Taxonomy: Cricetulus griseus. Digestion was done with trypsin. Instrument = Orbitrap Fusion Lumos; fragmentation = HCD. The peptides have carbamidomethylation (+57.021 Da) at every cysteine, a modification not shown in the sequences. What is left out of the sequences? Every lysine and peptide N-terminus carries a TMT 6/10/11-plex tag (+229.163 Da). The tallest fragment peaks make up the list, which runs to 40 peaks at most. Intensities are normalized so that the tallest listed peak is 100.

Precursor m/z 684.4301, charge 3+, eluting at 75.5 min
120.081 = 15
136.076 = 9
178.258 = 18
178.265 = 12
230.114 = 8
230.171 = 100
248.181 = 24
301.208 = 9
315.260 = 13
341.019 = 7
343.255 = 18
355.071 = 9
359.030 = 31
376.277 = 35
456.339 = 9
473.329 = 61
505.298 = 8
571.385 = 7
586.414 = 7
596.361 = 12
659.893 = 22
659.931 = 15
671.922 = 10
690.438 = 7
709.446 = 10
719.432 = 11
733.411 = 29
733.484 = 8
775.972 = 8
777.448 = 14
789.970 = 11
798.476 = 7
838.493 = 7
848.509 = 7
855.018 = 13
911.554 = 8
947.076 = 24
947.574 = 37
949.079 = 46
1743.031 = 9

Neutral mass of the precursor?
2050.268 Da; that is (m/z − 1.00728) times 3.

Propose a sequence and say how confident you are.
ILSEALKELGYK (near certain)

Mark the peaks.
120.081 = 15 ?
136.076 = 9 Imm-Y
178.258 = 18 ?
178.265 = 12 ?
230.114 = 8 ?
230.171 = 100 cleaved tag
248.181 = 24 ?
301.208 = 9 ?
315.260 = 13 a1
341.019 = 7 ?
343.255 = 18 b1
355.071 = 9 ?
359.030 = 31 ?
376.277 = 35 y1
456.339 = 9 b2
473.329 = 61 ?
505.298 = 8 ?
571.385 = 7 ?
586.414 = 7 ?
596.361 = 12 y3
659.893 = 22 ?
659.931 = 15 ?
671.922 = 10 b8(2+)
690.438 = 7 y8(2+)
709.446 = 10 y4
719.432 = 11 ?
733.411 = 29 ?
733.484 = 8 ?
775.972 = 8 ?
777.448 = 14 ?
789.970 = 11 ?
798.476 = 7 y10(2+)
838.493 = 7 y5
848.509 = 7 ?
855.018 = 13 y11(2+)
911.554 = 8 ?
947.076 = 24 ?
947.574 = 37 ?
949.079 = 46 ?
1743.031 = 9 ?
Likely co-fragmented peptide: AGFLDLKDFLPK (3+), giving y2 at 473.329 | b3 at 505.298 | y3 at 586.414 | b5 at 733.411 | y4 at 733.484 | y5 at 848.509